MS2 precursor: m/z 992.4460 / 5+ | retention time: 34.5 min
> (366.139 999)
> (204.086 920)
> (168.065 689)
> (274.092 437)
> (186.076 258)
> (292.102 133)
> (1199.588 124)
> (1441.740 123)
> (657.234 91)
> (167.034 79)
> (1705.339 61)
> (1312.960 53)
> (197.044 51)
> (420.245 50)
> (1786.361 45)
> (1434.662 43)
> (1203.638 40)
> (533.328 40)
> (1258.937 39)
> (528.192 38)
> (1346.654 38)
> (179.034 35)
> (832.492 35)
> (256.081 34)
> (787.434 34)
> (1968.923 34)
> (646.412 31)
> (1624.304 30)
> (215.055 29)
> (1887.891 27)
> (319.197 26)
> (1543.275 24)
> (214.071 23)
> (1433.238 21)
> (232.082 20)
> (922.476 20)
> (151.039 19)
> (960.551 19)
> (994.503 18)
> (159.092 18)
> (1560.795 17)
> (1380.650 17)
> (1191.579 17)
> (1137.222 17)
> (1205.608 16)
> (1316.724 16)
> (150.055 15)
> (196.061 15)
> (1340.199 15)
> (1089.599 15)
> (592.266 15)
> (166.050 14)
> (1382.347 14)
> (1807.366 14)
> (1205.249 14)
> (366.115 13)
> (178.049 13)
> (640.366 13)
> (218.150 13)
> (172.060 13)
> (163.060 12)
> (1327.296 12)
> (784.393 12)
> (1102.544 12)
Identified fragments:
218.150	y2
319.197	y3
420.245	y4
533.328	y5
646.412	y6
832.492	y7
960.551	y8
1089.599	y9
1203.638	y10
1316.724	y11
592.266	b5
1346.654	b13-NH3
168.065	ox HexNAc-2H2O
186.076	ox HexNAc-H2O
204.086	ox HexNAc
274.092	ox NeuAc-H2O
292.102	ox NeuAc
366.139	ox HexHexNAc
528.192	ox Hex2HexNAc
657.234	ox HexHexNAcNeuAc
1137.222	Y4³⁺
1340.199	Y0²⁺
1441.740	Y1²⁺
1543.275	Y2²⁺
1624.304	Y3²⁺
1705.339	Y4²⁺
1786.361	Y5²⁺
159.092	immonium W
Top hit: MVSHHN[+2278.8092]LTTGATLINEQWLLTTAK
Conf.: 90%
PTMs: an N-glycan of composition HexNAc5Hex6NeuAc1 on N6; Precursor error: -0.1 ppm; Matched intensity: 82%; Bonds covered: 11 of 23; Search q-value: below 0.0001; Order not fixed by the main ion series: M1-H5, N6-L13, A23-K24

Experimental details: The sample: material: plasma. The proteins were cleaved with trypsin. Fragmented using HCD.